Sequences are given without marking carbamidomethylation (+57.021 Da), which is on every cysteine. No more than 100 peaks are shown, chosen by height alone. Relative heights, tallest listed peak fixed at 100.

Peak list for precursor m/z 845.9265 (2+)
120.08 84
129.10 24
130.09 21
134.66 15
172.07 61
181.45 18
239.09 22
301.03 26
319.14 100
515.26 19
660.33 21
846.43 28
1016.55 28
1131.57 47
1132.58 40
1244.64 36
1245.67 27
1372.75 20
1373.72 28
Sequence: NGFQIDVTRPTWEK
Probability: 90%
Other candidates: nothing close
Error: -5.3 ppm
Source protein: Putative SAM-dependent methyltransferase (NITMOv2_3497, A0A0K2GGA7)
Species: Nitrospira moscoviensis
Fragment annotation:
m/z 660.33: y5
m/z 1016.55: y8
m/z 1131.57: y9
m/z 172.07: b2
m/z 319.14: b3
m/z 129.10: y1-H2O
m/z 130.09: y1-NH3
m/z 120.08: imm. F
m/z 1132.58: y9 isotope

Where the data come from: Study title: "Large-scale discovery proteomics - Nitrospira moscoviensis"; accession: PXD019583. The sample was obtained from Nitrospira moscoviensis. Digestion of the proteins employed trypsin. The spectra were recorded on Q Exactive.